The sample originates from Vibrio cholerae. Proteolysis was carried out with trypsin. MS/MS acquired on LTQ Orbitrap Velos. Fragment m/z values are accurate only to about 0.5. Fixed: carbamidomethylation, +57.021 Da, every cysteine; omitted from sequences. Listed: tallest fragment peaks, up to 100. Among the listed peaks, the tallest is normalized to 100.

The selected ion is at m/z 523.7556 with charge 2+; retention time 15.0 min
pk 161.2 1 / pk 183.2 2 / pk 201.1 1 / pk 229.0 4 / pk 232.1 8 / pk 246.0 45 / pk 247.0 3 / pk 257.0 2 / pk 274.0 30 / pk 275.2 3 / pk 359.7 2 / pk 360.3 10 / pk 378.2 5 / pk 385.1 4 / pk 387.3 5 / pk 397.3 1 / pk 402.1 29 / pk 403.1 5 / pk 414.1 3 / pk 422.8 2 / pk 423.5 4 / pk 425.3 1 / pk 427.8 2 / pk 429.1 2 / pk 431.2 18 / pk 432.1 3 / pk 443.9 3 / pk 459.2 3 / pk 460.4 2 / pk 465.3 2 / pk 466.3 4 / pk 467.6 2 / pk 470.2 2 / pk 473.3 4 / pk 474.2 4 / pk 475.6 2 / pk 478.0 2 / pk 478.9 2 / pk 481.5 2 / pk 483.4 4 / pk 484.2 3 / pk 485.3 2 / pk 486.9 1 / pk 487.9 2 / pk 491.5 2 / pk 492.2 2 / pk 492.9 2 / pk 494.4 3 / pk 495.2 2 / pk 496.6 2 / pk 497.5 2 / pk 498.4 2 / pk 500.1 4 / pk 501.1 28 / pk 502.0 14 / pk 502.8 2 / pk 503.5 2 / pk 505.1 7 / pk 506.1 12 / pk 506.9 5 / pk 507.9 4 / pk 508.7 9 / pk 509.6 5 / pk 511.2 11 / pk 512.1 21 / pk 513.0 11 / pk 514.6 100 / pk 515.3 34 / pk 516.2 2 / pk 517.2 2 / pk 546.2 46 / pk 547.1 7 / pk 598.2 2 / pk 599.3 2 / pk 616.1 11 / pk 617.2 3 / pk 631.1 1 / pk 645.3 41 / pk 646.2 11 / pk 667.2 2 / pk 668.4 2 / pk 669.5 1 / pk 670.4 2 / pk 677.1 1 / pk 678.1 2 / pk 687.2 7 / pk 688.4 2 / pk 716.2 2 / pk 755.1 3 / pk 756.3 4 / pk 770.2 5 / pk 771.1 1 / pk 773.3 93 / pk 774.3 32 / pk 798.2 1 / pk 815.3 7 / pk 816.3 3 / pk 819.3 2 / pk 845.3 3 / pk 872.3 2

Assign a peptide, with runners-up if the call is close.
CIQVDAQGR
How sure: very high

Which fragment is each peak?
232.1 -> y2, 246.0 -> a2, 274.0 -> b2, 360.3 -> y3, 385.1 -> b3-NH3, 402.1 -> b3, 403.1 -> b3+i, 414.1 -> y4-NH3, 431.2 -> y4, 432.1 -> y4+i, 501.1 -> b4, 514.6 -> precursor-H2O(2+), 546.2 -> y5, 547.1 -> y5+i, 616.1 -> b5, 617.2 -> b5+i, 645.3 -> y6, 646.2 -> y6+i, 687.2 -> b6, 688.4 -> b6+i, 756.3 -> y7-NH3, 773.3 -> y7, 774.3 -> y7+i, 815.3 -> b7, 816.3 -> b7+i, 872.3 -> b8

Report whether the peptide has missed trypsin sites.
No.

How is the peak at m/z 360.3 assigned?
Identity of m/z 360.3: y3 - the last 3 residues (QGR), charge 1+.

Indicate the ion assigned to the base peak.
The peak at m/z 514.6 belongs to precursor-H2O(2+), i.e. the whole peptide after loss of water.

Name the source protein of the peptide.
Hemolysin (hlyA, P09545), residues 497 to 505.